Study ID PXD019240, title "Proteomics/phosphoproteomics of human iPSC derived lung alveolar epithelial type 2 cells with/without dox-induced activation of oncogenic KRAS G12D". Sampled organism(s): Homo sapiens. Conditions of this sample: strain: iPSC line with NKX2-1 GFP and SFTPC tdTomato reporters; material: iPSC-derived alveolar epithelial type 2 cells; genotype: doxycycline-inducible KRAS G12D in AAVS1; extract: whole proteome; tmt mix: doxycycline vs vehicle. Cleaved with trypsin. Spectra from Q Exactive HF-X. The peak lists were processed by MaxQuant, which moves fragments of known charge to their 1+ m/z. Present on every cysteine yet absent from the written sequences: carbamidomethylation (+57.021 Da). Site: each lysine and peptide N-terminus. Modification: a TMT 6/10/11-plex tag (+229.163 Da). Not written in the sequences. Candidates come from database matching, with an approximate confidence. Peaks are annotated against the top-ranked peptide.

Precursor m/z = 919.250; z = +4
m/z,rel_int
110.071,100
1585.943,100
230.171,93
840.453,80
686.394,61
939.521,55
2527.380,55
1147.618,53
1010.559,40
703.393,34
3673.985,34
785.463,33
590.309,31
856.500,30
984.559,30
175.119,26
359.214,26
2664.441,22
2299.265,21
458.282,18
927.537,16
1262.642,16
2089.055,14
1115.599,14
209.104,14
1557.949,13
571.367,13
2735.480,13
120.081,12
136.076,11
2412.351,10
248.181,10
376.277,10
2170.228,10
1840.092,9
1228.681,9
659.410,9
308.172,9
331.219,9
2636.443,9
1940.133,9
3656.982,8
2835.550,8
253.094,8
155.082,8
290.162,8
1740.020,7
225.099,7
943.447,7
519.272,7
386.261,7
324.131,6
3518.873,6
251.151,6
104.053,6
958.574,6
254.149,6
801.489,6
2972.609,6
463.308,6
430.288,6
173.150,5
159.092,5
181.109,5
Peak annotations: 104.053 (imm(M)), 110.071 (imm(H)), 155.082 (int. PG), 175.119 (y1), 181.109 (int. HA-CO), 209.104 (int. HA), 225.099 (int. DH-CO), 230.171 (tag ion), 251.151 (int. HL), 253.094 (int. DH), 254.149 (int. PGV), 308.172 (int. HAV), 324.131 (int. DHA), 331.219 (a1), 359.214 (b1), 430.288 (a2), 458.282 (b2), 519.272 (y4), 571.367 (b3), 590.309 (y5), 659.410 (int. GMIK), 686.394 (b4), 703.393 (y6), 785.463 (b5), 840.453 (y7), 856.500 (b6), 927.537 (b7), 939.521 (y8), 984.559 (b8), 1010.559 (y9), 1115.599 (b9), 1147.618 (y10), 1228.681 (b10), 1262.642 (y11), 1557.949 (a11), 1585.943 (b11), 1740.020 (b13), 1940.133 (b15), 2089.055 (y19), 2170.228 (b17), 2299.265 (b18), 2412.351 (b19), 2527.380 (b20), 2636.443 (a21), 2664.441 (b21), 2735.480 (b22), 3673.985 (parent)
Sequence: EVLDVAAGMIKPGVTTEEIDHAVHLACIAR
Probability correct: 99%
Lower-ranked matches: none
Elemental formula: C155[13C]8H271N41[15N]2O48S2
Backbone bonds with an ion: 24 of 29
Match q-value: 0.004
Protein: Methionine aminopeptidase 1 (METAP1, P53582)
Location: 148-177
Neutral mass: 3672.971 Da
Residues the ladder does not order: P12-G13, V14-T15, T16-E17, C27-A29